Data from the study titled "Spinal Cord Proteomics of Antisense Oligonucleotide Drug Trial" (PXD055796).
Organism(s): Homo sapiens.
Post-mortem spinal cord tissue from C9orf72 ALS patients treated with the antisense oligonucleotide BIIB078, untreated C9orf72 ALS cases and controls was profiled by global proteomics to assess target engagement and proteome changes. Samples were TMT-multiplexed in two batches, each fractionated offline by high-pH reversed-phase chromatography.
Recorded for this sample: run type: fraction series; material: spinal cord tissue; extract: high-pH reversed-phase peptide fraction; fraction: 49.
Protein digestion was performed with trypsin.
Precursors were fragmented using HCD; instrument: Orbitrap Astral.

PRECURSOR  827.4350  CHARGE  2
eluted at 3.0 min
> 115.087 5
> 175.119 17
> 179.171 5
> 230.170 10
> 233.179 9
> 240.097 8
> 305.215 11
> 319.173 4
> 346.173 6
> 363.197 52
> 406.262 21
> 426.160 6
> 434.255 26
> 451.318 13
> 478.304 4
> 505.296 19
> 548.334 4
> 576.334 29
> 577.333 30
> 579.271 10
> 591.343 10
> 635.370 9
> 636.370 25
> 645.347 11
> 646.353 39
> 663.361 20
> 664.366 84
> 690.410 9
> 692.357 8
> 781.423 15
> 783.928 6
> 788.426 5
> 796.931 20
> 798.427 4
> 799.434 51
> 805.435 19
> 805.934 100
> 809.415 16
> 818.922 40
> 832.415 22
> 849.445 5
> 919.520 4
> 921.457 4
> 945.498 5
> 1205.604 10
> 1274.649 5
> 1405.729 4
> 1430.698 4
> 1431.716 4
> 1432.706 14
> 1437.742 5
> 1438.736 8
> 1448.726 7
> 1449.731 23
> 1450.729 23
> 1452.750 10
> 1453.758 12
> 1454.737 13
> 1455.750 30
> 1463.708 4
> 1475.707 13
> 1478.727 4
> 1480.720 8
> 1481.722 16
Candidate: (+304.21)-TGGAVDR(+0.98)LTDTSR (probable, 90%)
Modifications: a TMTpro tag on the N-terminus and citrullination on R7; Mass error: -6.0 ppm; Bond coverage: 8 of 12; Protein's organism: Homo sapiens; Measured neutral mass: 1652.855 Da
Matched peaks: 363.197: y3; 818.922: prec-NH3(2+); 646.353: b10(2+); 832.415: y7-NH3; 406.262: b1; 805.435: b6; 175.119: y1; 305.215: cleaved tag; 591.343: b4; 579.271: y5; 690.410: b5; 692.357: y6; 346.173: y3-NH3; 1274.649: b10-NH3; 849.445: y7; 945.498: b7-NH3